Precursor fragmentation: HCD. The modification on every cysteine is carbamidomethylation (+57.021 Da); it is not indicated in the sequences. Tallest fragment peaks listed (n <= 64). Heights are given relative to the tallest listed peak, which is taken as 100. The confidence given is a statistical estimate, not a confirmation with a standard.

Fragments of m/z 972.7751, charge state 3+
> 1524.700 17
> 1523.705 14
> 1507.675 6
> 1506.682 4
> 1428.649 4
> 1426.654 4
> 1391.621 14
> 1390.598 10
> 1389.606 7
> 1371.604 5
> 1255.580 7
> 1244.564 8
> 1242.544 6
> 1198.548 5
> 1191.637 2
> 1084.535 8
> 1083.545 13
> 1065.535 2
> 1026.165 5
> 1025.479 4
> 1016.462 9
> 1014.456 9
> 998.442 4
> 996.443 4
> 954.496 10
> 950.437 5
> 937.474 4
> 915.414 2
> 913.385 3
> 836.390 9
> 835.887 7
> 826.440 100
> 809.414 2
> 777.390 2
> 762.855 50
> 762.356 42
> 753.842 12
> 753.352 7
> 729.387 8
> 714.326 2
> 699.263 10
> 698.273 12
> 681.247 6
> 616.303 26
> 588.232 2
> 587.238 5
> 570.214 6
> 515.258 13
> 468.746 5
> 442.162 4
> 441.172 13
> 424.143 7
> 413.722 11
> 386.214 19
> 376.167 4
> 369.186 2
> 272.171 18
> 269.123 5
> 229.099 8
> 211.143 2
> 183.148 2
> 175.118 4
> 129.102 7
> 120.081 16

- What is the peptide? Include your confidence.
  CKPDLSAETPM(ox)FPGNGDEQPLTENPR
Probability: 0.98

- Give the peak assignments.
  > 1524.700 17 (y14 M+1)
> 1523.705 14 (y14)
> 1507.675 6 (y14-NH3 M+1)
> 1506.682 4 (y14-NH3)
> 1428.649 4 (n/a)
> 1426.654 4 (y13)
> 1391.621 14 (n/a)
> 1390.598 10 (n/a)
> 1389.606 7 (n/a)
> 1371.604 5 (b25++)
> 1255.580 7 (y11)
> 1244.564 8 (n/a)
> 1242.544 6 (n/a)
> 1198.548 5 (n/a)
> 1191.637 2 (n/a)
> 1084.535 8 (n/a)
> 1083.545 13 (y9)
> 1065.535 2 (y9-H2O)
> 1026.165 5 (n/a)
> 1025.479 4 (n/a)
> 1016.462 9 (n/a)
> 1014.456 9 (n/a)
> 998.442 4 (n/a)
> 996.443 4 (n/a)
> 954.496 10 (y8)
> 950.437 5 (n/a)
> 937.474 4 (y8-NH3)
> 915.414 2 (n/a)
> 913.385 3 (n/a)
> 836.390 9 (y15++ M+1)
> 835.887 7 (y15++)
> 826.440 100 (y7)
> 809.414 2 (y7-NH3)
> 777.390 2 (n/a)
> 762.855 50 (y14++ M+1)
> 762.356 42 (y14++)
> 753.842 12 (y14-NH3++)
> 753.352 7 (y14-H2O++)
> 729.387 8 (y6)
> 714.326 2 (n/a)
> 699.263 10 (n/a)
> 698.273 12 (n/a)
> 681.247 6 (n/a)
> 616.303 26 (y5)
> 588.232 2 (n/a)
> 587.238 5 (n/a)
> 570.214 6 (int. PGNGDE)
> 515.258 13 (y4)
> 468.746 5 (y8-H2O++)
> 442.162 4 (n/a)
> 441.172 13 (int. PGNGD)
> 424.143 7 (n/a)
> 413.722 11 (y7++)
> 386.214 19 (y3)
> 376.167 4 (n/a)
> 369.186 2 (y3-NH3)
> 272.171 18 (y2)
> 269.123 5 (int. PGN)
> 229.099 8 (n/a)
> 211.143 2 (int. PL)
> 183.148 2 (int. PL-CO)
> 175.118 4 (y1)
> 129.102 7 (n/a)
> 120.081 16 (immonium F)

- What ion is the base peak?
  The ion at m/z 826.440 is y7, corresponding to the last 7 residues (PLTENPR), charge 1+.

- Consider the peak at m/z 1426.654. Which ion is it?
  The peak at m/z 1426.654 belongs to y13, i.e. the last 13 residues (GNGDEQPLTENPR), charge 1+.

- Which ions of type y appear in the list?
  y1, y2, y3, y4, y5, y6, y7, y8, y9, y11, y13, y14 and y15.